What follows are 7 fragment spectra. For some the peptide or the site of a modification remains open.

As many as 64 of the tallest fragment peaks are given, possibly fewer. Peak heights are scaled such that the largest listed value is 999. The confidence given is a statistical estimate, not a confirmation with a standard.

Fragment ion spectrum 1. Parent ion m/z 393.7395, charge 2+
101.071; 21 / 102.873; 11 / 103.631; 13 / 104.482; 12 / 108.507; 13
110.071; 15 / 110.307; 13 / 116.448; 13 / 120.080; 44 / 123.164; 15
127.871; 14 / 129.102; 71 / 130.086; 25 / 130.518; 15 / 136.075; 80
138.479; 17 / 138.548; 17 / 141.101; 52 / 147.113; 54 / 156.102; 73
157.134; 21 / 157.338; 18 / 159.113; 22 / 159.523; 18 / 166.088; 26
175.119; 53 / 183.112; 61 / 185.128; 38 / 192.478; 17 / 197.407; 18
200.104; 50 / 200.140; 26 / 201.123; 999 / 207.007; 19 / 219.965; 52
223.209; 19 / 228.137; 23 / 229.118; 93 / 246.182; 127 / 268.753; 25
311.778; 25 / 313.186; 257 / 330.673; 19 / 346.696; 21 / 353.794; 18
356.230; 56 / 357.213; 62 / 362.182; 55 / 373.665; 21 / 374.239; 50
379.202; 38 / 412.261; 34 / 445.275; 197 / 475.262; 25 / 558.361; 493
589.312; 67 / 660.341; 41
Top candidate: DILAQVK, 0.80
Marked peaks: 201.123 is a2; 558.361 is y5; 313.186 is internal-LAQ; 445.275 is y4; 246.182 is y2; 229.118 is b2; 129.102 is y1-H2O; 357.213 is y3-NH3; 356.230 is y3-H2O; 147.113 is y1; 374.239 is y3; 200.104 is internal-AQ; 185.128 is internal-LA; 130.086 is y1-NH3; 101.071 is Q immonium; 157.134 is internal-LA-CO

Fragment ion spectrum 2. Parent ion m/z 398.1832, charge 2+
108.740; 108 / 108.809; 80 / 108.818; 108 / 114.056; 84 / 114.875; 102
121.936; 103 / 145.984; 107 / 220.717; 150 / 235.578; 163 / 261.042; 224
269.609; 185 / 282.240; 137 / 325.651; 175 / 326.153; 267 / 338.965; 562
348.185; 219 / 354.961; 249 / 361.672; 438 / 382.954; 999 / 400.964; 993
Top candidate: unassigned

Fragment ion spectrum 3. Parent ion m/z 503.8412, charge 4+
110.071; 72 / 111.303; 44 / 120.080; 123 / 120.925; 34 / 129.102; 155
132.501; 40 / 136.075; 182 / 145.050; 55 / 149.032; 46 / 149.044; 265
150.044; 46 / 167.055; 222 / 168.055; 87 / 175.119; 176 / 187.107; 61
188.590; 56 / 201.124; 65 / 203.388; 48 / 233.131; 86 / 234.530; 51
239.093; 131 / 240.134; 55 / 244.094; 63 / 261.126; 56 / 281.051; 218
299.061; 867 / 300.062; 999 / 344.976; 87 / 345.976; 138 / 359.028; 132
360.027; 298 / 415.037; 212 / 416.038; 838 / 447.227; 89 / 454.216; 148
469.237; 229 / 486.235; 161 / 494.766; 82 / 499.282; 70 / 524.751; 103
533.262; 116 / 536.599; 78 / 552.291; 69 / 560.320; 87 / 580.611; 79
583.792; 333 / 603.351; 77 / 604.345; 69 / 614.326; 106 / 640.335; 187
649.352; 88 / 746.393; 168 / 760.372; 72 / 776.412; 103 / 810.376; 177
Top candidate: none found

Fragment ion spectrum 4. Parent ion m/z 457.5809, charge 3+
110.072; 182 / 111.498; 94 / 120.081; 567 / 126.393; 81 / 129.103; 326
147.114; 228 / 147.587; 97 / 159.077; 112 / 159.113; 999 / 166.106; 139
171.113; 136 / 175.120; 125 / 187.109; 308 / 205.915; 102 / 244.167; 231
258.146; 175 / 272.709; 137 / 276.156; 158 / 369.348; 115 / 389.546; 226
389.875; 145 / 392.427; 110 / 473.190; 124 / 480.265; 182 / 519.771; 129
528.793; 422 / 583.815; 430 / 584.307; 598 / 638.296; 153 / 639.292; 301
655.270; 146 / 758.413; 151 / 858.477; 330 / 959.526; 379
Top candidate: SVQPTSEERIPK, 0.90
Marked peaks: 159.113 is a2; 584.307 is y10-NH3^2; 583.815 is y10-H2O^2; 528.793 is y9^2; 959.526 is y8; 858.477 is y7; 129.103 is y1-H2O; 187.109 is b2; 244.167 is y2; 147.114 is y1; 480.265 is y8^2

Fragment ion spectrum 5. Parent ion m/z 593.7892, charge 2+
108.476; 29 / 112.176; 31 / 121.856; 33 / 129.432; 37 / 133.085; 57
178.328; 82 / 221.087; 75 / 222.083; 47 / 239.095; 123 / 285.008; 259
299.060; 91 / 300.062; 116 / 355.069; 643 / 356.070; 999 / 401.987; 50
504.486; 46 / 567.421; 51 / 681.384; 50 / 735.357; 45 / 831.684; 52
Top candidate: unassigned

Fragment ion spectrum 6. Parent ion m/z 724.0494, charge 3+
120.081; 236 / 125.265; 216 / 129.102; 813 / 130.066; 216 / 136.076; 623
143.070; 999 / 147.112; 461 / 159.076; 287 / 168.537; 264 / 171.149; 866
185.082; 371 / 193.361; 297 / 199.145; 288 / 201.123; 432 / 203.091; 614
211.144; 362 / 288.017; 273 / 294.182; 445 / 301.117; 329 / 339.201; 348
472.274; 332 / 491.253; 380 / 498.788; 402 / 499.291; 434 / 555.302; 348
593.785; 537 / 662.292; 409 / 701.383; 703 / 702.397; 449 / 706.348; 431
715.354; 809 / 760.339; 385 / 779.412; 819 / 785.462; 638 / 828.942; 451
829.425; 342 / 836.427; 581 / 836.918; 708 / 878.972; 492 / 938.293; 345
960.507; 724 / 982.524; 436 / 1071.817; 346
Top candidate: no reliable match

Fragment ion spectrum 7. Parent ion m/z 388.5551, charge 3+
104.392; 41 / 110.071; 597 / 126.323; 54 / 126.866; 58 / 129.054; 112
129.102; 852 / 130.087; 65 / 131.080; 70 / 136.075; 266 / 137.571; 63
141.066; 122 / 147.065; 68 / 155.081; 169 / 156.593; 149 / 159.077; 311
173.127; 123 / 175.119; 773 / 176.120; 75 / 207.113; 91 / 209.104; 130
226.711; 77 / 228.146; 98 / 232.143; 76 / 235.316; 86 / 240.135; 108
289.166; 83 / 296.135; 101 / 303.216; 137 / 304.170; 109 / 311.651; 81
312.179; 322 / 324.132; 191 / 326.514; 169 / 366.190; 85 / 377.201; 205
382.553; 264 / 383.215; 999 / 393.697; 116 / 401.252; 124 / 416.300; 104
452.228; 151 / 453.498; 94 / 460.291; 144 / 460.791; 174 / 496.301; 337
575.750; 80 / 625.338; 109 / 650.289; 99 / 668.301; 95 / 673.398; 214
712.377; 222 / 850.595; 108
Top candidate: no confident match

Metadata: Taxon: Homo sapiens. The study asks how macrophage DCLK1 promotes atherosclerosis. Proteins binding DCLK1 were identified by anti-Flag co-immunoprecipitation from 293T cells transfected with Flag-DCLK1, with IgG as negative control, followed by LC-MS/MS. Recorded for this sample: strain: HEK293T; material: cell lysate immunoprecipitate; genotype: Flag-DCLK1 overexpression; extract: co-immunoprecipitation. Peptides were generated by digestion with trypsin. Mass spectrometer Q Exactive Plus, fragmentation HCD.